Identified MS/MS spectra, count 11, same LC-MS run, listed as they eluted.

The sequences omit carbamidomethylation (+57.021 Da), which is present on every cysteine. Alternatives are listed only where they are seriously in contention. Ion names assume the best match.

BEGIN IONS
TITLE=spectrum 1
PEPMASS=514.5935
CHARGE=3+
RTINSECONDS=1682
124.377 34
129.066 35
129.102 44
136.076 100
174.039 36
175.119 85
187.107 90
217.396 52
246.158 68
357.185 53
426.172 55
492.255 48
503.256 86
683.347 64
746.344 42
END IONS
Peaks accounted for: 129.066 [int. GA] | 175.119 [y1] | 246.158 [y2] | 357.185 [b3] | 503.256 [y5] | 683.347 [b6] | 746.344 [y7]
Sequences that fit:
  AERPTQINEGAEAR - 90%
Formula: C62H104N22O24 | Matched intensity: 49% | Cleavages seen: 6 of 13 | Protein match: FACT complex subunit spt16 (spt16, Q4WJ02) | Residues whose order the peaks leave open: A1-R3, P4-Q6, N8-E9, G10-E12

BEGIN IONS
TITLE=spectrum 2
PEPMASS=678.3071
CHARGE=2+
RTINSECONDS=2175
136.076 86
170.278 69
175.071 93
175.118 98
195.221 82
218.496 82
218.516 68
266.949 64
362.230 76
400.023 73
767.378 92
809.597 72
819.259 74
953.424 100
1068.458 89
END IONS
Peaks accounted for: 136.076 [imm. Y] | 175.071 [b2] | 175.118 [y1] | 767.378 [y7] | 953.424 [y9] | 1068.458 [y10]
Sequences that fit:
  SSLDGEYETGAAR - 90%
Formula: C55H86N16O24 | Matched intensity: 46% | Cleavages seen: 5 of 12 | Protein match: HECT-type E3 ubiquitin transferase (KXV57_006736, A0A9P8SXJ9) | Residues whose order the peaks leave open: G5-E6, Y7-A12

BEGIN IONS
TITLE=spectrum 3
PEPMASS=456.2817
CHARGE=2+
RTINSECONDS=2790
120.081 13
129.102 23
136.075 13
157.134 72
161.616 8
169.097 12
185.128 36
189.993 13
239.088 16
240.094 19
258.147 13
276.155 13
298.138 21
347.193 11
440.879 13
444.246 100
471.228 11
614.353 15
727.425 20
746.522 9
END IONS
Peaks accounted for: 129.102 [y1-H2O] | 157.134 [a2] | 169.097 [int. PA] | 185.128 [b2] | 258.147 [y2-H2O] | 276.155 [y2] | 298.138 [int. PAE] | 347.193 [y3] | 444.246 [y4] | 614.353 [y6]
Sequences that fit:
  ALLAVPAEK - 99%
Formula: C42H74N10O12 | Matched intensity: 70% | Cleavages seen: 5 of 8 | Protein match: GrpE protein homolog (KXV57_003715, A0A229WLD1) | Residues whose order the peaks leave open: A1-L2, A4-V5, E8-K9

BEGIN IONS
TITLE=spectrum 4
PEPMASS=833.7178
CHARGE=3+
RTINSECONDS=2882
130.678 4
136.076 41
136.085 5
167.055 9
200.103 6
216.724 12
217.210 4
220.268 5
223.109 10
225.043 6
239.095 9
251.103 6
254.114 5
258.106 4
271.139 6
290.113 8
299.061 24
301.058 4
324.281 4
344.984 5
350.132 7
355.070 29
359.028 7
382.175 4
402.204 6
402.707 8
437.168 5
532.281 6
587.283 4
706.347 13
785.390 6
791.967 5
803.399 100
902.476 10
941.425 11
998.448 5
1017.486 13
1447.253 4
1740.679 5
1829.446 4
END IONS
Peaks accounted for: 136.076 [imm. Y] | 200.103 [b3] | 223.109 [int. YS-CO] | 251.103 [int. YS] | 258.106 [int. GAE] | 271.139 [b4] | 350.132 [int. YAD] | 382.175 [b5-H2O] | 402.204 [y8++] | 437.168 [int. SYAD] | 532.281 [y5] | 706.347 [y7] | 785.390 [y8-H2O] | 803.399 [y8] | 902.476 [y9] | 941.425 [b11] | 998.448 [b12] | 1017.486 [y10]
Sequences that fit:
  AAGAEGAAENVGYSYADVPSSSAAQR - 90%
Formula: C104H159N31O41 | Matched intensity: 61% | Cleavages seen: 9 of 25 | Protein match: Elongation of fatty acids protein (KXV57_003477, A0A8H4HZ22) | Residues whose order the peaks leave open: A1-G3, E5-V11, Y13-A16, S22-R26

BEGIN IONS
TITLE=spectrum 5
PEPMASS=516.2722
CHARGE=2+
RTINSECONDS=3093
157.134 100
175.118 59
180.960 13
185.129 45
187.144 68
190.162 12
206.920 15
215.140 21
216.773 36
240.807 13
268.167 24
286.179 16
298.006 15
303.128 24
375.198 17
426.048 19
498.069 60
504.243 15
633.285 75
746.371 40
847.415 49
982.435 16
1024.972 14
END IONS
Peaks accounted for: 157.134 [a2] | 175.118 [y1] | 185.129 [b2] | 187.144 [int. LT-CO] | 215.140 [int. LT] | 268.167 [b3-H2O] | 286.179 [b3] | 375.198 [y3] | 504.243 [y4] | 633.285 [y5] | 746.371 [y6] | 847.415 [y7]
Sequences that fit:
  ALTIEEAER - 99%
Formula: C43H74N12O17 | Matched intensity: 69% | Cleavages seen: 6 of 8 | Protein match: Transcription initiation factor IIF subunit alpha (KXV57_001680, A0A9P8NA15) | Residues whose order the peaks leave open: A1-L2, A7-E8

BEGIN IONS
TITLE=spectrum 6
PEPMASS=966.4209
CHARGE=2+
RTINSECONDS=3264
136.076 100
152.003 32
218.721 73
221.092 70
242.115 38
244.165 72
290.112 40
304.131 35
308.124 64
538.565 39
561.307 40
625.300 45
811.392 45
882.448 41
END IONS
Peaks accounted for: 136.076 [imm. Y] | 221.092 [b2] | 244.165 [y2] | 290.112 [b3-H2O] | 308.124 [b3] | 561.307 [y5-CH4SO] | 625.300 [y5]
Sequences that fit:
  YGSATEYDVASYAM[Oxidation]YPK - 90%
Formula: C87H122N18O30S | Matched intensity: 59% | Cleavages seen: 4 of 16 | Protein match: Pyruvate carboxylase (KXV57_001557, A0A8H4IDC9) | Residues whose order the peaks leave open: Y1-G2, A4-Y12, A13-Y15, P16-K17

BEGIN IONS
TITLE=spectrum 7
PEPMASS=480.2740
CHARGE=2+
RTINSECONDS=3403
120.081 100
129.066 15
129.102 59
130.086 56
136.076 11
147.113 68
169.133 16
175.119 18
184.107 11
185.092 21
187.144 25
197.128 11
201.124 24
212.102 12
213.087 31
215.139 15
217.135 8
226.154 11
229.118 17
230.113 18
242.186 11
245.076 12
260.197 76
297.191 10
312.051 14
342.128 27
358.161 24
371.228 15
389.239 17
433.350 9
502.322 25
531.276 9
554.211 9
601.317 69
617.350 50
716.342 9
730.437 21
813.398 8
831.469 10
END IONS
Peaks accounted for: 129.066 [b2] | 129.102 [y1-H2O] | 130.086 [y1-NH3] | 147.113 [y1] | 212.102 [b3-H2O] | 230.113 [b3] | 242.186 [y2-H2O] | 260.197 [y2] | 358.161 [int. DIE] | 371.228 [y3-H2O] | 389.239 [y3] | 502.322 [y4] | 617.350 [y5] | 730.437 [y6]
Sequences that fit:
  AGTLDIEIK - 99%
Formula: C42H74N10O15 | Matched intensity: 48% | Cleavages seen: 7 of 8 | Protein match: Uncharacterized protein (KXV57_002588, A0A229XQ38) | Residues whose order the peaks leave open: A1-G2

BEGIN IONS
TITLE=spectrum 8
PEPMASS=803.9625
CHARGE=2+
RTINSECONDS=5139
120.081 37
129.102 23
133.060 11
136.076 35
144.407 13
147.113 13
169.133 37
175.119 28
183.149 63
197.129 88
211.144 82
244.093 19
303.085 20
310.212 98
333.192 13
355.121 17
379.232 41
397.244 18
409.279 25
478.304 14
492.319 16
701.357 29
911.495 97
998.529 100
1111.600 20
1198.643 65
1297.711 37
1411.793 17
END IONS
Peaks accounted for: 169.133 [a2] | 175.119 [y1] | 183.149 [int. PI-CO] | 197.129 [b2] | 211.144 [int. PI] | 310.212 [b3] | 333.192 [y3] | 379.232 [int. PIPA] | 397.244 [int. PIVS] | 409.279 [b4] | 478.304 [b5-H2O] | 701.357 [y7] | 911.495 [y9] | 998.529 [y10] | 1198.643 [y12] | 1297.711 [y13]
Sequences that fit:
  VPIVSISPIPAAEASR - 99%
Formula: C72H123N19O22 | Matched intensity: 78% | Cleavages seen: 8 of 15 | Protein match: Uncharacterized protein (KXV57_004255, A0A8H4IEW4) | Residues whose order the peaks leave open: V1-P2, S5-I6, P8-I9, P10-E13, A14-S15

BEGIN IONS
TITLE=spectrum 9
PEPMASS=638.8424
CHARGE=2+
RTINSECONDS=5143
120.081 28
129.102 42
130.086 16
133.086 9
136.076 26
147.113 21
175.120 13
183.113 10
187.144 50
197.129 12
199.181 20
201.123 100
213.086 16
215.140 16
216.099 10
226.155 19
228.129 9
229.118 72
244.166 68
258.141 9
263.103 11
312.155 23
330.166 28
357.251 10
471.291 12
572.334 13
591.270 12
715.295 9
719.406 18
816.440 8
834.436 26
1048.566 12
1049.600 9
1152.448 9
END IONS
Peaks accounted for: 120.081 [imm. F] | 129.102 [y1-H2O] | 130.086 [y1-NH3] | 147.113 [y1] | 187.144 [int. TL-CO] | 197.129 [int. TL-H2O] | 201.123 [a2] | 215.140 [int. TL] | 216.099 [int. TN] | 226.155 [y2-H2O] | 229.118 [b2] | 244.166 [y2] | 263.103 [int. DF] | 312.155 [b3-H2O] | 330.166 [b3] | 357.251 [y3] | 471.291 [y4] | 572.334 [y5] | 719.406 [y6] | 834.436 [y7] | 1048.566 [y9]
Sequences that fit:
  VETLDFTNLPK - 99%
Formula: C58H93N13O19 | Matched intensity: 79% | Cleavages seen: 9 of 10 | Protein match: Enoyl reductase (ER) domain-containing protein (KXV57_009484, A0A229WBZ0) | Residues whose order the peaks leave open: V1-E2

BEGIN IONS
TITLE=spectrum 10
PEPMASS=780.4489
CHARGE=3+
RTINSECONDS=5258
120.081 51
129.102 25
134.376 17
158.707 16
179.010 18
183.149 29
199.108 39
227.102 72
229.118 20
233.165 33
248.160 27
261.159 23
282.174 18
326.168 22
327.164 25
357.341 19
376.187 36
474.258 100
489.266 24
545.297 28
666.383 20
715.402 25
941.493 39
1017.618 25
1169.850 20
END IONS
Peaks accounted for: 120.081 [imm. F] | 129.102 [y1-H2O] | 199.108 [int. TP] | 227.102 [int. PE] | 229.118 [y4-NH3++] | 233.165 [a2] | 248.160 [y2] | 261.159 [b2] | 326.168 [int. PEV] | 376.187 [b3] | 474.258 [y4] | 489.266 [b4] | 545.297 [y5] | 715.402 [y7] | 941.493 [y9]
Sequences that fit:
  FLDLIKPFTPLLPEVAAPETK - 90%
Formula: C113H179N23O30 | Matched intensity: 73% | Cleavages seen: 8 of 20 | Protein match: Translocon subunit (SEC61, A0A229XFY9) | Residues whose order the peaks leave open: F1-L2, I5-L12, P13-E14, V15-A16, P18-E19, T20-K21

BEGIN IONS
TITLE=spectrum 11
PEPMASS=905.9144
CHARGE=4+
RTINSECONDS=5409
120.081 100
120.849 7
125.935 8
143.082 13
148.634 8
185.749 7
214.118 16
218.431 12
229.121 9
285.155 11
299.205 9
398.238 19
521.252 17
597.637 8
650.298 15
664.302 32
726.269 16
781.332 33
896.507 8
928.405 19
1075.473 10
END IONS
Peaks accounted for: 120.081 [imm. F] | 143.082 [b2] | 214.118 [b3] | 229.121 [int. VE] | 398.238 [b5] | 521.252 [y4] | 650.298 [y5] | 781.332 [y6] | 928.405 [y7] | 1075.473 [y8]
Sequences that fit:
  AAALAVGYEGAGTVEFIFDNDTGEFFFMEMNTR - 90%
Formula: C163H234N38O52S2 | Matched intensity: 67% | Cleavages seen: 8 of 32 | Protein match: 3-methylcrotonyl-CoA carboxylase subunit alpha (MccA) (KXV57_004123, A0A9P8NIW8) | Residues whose order the peaks leave open: L4-A5, V6-F25, M30-R33

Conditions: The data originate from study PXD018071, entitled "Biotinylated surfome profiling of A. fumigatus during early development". Species of origin: Aspergillus fumigatus CEA10. Surface biotinylation, bead disruption, PBS then SDS extraction, streptavidin enrichment, trypsin/Lys-C digestion, nanoLC Q Exactive HF data-dependent MS2 (Top15), two analytical replicates. Protease used: trypsin. Instrument | Q Exactive HF.